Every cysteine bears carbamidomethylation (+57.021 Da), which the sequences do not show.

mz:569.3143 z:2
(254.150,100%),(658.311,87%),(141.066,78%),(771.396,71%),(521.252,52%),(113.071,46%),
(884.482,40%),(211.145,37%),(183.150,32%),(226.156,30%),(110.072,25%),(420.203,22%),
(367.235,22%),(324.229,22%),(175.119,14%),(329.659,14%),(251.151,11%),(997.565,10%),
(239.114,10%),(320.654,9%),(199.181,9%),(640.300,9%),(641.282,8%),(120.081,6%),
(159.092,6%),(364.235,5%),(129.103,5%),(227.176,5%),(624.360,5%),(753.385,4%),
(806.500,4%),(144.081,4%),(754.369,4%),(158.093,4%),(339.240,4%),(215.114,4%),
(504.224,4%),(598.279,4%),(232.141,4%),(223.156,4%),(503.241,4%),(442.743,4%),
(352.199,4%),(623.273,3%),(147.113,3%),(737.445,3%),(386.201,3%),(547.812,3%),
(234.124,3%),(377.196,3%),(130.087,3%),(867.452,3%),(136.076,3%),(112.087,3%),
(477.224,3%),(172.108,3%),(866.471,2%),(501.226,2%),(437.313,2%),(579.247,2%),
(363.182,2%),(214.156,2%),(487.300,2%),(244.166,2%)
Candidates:
- [+43.0058]-PLLLHTGMGR: 99%
Modified residues: carbamylation on the N-terminus; Error: +1.4 ppm; Share of listed intensity explained: 82%; Species: Homo sapiens; Stretches of unproven order: none
Interpreted peaks:
(254.150,100%) = b2,(658.311,87%) = y6,(141.066,78%) = b1,(771.396,71%) = y7,(521.252,52%) = y5,(113.071,46%) = a1,
(884.482,40%) = y8,(211.145,37%) = unassigned,(183.150,32%) = unassigned,(226.156,30%) = a2,(110.072,25%) = imm. H,(420.203,22%) = y4,
(367.235,22%) = b3,(324.229,22%) = unassigned,(175.119,14%) = y1,(329.659,14%) = y6²⁺,(251.151,11%) = LH internal,(997.565,10%) = y9,
(239.114,10%) = HT internal,(320.654,9%) = y6-H2O²⁺,(199.181,9%) = LL-CO internal,(640.300,9%) = y6-H2O,(641.282,8%) = y6-NH3,(120.081,6%) = unassigned,
(159.092,6%) = unassigned,(364.235,5%) = LLH internal,(129.103,5%) = unassigned,(227.176,5%) = LL internal,(624.360,5%) = unassigned,(753.385,4%) = y7-H2O,
(806.500,4%) = unassigned,(144.081,4%) = unassigned,(754.369,4%) = y7-NH3,(158.093,4%) = y1-NH3,(339.240,4%) = a3,(215.114,4%) = y2-NH3,
(504.224,4%) = y5-NH3,(598.279,4%) = unassigned,(232.141,4%) = y2,(223.156,4%) = LH-CO internal,(503.241,4%) = y5-H2O,(442.743,4%) = y8²⁺,
(352.199,4%) = LHT internal,(623.273,3%) = unassigned,(147.113,3%) = unassigned,(737.445,3%) = unassigned,(386.201,3%) = y7²⁺,(547.812,3%) = unassigned,
(234.124,3%) = unassigned,(377.196,3%) = y7-H2O²⁺,(130.087,3%) = unassigned,(867.452,3%) = y8-NH3,(136.076,3%) = unassigned,(112.087,3%) = imm. R-NH3,
(477.224,3%) = unassigned,(172.108,3%) = unassigned,(866.471,2%) = y8-H2O,(501.226,2%) = unassigned,(437.313,2%) = unassigned,(579.247,2%) = unassigned,
(363.182,2%) = y3,(214.156,2%) = unassigned,(487.300,2%) = unassigned,(244.166,2%) = unassigned

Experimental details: Organism(s): Homo sapiens. Conditions of this sample: clinical group: histologically normal; time: adult; material: CD4+ T cells; extract: basic reversed-phase peptide fractionation; method: basic reversed-phase fractionation, LTQ Orbitrap Velos; fraction: 02. The enzyme used for digestion was trypsin. Ions fragmented via HCD.